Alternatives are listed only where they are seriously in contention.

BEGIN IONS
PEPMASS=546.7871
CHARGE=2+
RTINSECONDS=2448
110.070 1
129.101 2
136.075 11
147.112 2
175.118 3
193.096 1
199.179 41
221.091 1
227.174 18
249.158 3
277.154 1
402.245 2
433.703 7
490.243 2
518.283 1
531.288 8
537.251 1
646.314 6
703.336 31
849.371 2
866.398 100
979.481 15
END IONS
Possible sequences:
* ILYGDENIR, probability 0.99
Formula: C48H77N13O16; Theoretical neutral mass: 1091.5611 Da; Explained intensity: 97%; Backbone bonds with an ion: 7 of 8; Neutral mass: 1091.560 Da; Order taken from the database: N7-I8
Explained peaks: 175.118 (y1); 402.245 (y3); 531.288 (y4); 646.314 (y5); 703.336 (y6); 866.398 (y7); 433.703 (y7^2); 979.481 (y8); 490.243 (y8^2); 227.174 (b2); 849.371 (y7-17); 199.179 (a2); 193.096 (internal YG-28); 221.091 (internal YG); 249.158 (internal LY-28); 277.154 (internal LY); 136.075 (imm. Y)

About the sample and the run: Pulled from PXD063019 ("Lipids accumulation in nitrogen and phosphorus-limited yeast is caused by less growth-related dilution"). The study covers Yarrowia lipolytica and Rhodotorula toruloides. Experimental condition: strain: IFO0880; material: cells; method: label-free data-dependent acquisition, Orbitrap Fusion Lumos. Proteins were proteolysed with trypsin. Precursor fragmentation: HCD.